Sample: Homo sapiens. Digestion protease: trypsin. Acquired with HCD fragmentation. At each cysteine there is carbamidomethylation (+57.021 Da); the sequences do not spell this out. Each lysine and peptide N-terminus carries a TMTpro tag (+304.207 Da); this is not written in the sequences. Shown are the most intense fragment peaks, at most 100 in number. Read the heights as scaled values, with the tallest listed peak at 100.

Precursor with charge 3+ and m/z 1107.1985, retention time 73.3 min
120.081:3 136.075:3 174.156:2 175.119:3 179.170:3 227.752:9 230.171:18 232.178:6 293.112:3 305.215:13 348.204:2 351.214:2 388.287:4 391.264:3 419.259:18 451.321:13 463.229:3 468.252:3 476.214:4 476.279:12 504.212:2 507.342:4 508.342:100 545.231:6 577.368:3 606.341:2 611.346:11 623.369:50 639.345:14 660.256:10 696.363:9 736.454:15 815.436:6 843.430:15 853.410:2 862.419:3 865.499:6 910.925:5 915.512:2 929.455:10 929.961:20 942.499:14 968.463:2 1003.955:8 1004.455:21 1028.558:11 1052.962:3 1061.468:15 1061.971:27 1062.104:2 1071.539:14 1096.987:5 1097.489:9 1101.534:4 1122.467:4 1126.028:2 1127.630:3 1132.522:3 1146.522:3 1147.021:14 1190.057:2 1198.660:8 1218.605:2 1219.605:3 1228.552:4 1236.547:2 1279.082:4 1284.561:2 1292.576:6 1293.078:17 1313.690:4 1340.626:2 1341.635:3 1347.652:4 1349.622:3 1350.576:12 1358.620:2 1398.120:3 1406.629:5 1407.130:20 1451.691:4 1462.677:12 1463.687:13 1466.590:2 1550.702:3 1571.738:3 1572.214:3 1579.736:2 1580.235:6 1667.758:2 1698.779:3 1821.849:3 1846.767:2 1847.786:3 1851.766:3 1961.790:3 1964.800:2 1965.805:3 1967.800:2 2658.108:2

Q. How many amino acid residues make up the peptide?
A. Peptide length = 24 residues.

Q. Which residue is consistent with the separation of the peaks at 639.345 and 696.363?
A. A difference of 57.018 is observed; it matches glycine (G), residue mass 57.021.

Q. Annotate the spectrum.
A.
120.08 → imm(F)
136.08 → imm(Y)
293.11 → int YE
305.22 → tag ion
391.26 → a1
419.26 → b1
451.32 → y1
476.28 → b2
508.34 → y2
606.34 → y3-NH3
611.35 → a3
623.37 → y3
639.35 → b3
696.36 → b4
736.45 → y4
815.44 → a5
843.43 → b5
853.41 → b12^2+
865.50 → y5
910.93 → b13^2+
929.46 → y14^2+
929.96 → y14^2+ iso1
942.50 → b6
1003.96 → b15^2+
1028.56 → y6
1052.96 → b16-NH3^2+
1061.47 → b16^2+
1061.97 → b16^2+ iso1
1071.54 → b7
1096.99 → b17^2+
1097.49 → b17^2+ iso1
1101.53 → p-NH3^3+
1127.63 → y7
1146.52 → b18^2+
1198.66 → y8
1218.61 → b8
1292.58 → b20^2+
1293.08 → b20^2+ iso1
1313.69 → y9
1347.65 → b9
1398.12 → b22-NH3^2+
1406.63 → b22^2+
1462.68 → b10
1463.69 → b10 iso1

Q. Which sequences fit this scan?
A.
  NGYGFVEFEDSRDADDAVYELN(deam)GK: confident, 99%

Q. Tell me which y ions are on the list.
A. y1, y2, y3, y4, y5, y6, y7, y8, y9 and y14.

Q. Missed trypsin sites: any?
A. 1 found, after R12.